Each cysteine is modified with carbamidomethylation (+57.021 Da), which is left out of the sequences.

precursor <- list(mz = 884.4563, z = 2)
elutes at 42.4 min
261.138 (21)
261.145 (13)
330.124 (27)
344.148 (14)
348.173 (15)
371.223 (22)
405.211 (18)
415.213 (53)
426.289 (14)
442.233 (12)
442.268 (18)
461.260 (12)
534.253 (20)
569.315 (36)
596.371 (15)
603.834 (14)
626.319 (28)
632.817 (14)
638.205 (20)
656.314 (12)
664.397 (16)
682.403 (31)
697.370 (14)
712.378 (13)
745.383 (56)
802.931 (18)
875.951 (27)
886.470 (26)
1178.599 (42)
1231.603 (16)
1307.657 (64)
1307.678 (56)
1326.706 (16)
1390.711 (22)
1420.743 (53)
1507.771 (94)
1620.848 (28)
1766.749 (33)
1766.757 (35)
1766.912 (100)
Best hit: VDDLPRPGETVAGLSLE
Confidence: 75%
Alternative assignments: something unlisted, 25%
Measured neutral mass: 1766.898 Da
What each peak is:
261.145	y2
330.124	b3
348.173	y3
461.260	y4
745.383	b15-H2O 2+
875.951	parent-NH3 2+
1307.657	b13
1307.678	y13-H2O
1420.743	b14
1507.771	b15
1620.848	b16

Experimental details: Organism of origin: Caulobacter vibrioides NA1000. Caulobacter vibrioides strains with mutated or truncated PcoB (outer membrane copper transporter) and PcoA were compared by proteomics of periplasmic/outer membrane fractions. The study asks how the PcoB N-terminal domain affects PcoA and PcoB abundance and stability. Sample details: strain: NA1000; medium: PYE. Digested with trypsin. Spectrometer: timsTOF Pro.